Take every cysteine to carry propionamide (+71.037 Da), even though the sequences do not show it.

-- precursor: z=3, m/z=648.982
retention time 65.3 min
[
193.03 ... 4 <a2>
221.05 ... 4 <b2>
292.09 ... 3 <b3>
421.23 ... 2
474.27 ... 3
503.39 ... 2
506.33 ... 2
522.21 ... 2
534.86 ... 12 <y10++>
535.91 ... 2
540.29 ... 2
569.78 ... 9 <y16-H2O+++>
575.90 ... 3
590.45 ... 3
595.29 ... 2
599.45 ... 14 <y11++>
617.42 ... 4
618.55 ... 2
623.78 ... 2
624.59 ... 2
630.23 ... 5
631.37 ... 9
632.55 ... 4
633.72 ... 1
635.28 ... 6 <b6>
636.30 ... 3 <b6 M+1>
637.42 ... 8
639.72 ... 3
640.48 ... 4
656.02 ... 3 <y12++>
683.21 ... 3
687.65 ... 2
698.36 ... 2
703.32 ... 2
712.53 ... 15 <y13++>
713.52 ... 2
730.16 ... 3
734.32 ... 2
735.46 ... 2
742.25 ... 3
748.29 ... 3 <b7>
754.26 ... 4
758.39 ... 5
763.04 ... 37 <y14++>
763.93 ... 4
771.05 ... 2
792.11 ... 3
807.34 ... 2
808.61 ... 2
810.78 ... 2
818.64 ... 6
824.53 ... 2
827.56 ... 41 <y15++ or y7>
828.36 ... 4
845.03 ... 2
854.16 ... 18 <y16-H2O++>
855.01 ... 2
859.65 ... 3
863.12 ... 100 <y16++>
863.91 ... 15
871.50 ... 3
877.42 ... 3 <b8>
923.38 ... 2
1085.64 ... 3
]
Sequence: GYAETLLEGALEDEAHAR (99%)
Modifications: none
Theoretical neutral mass: 1943.9225 Da
Cleavages seen: 7 of 17
Measured neutral mass: 1943.924 Da

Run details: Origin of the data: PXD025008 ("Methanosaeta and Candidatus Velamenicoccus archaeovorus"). Experimental condition: run type: fraction series; organism: Methanosaeta and Candidatus Velamenicoccus archaeovorus (enrichment culture); material: cells; medium: methanogenic medium with limonene as carbon source; extract: 10 000 S pellet (10kS cells); fraction: gel slice 02. Cleavage enzyme: trypsin. Acquired on LTQ Orbitrap Velos with CID. Fragments were measured at unit resolution, so match them within 0.5 m/z.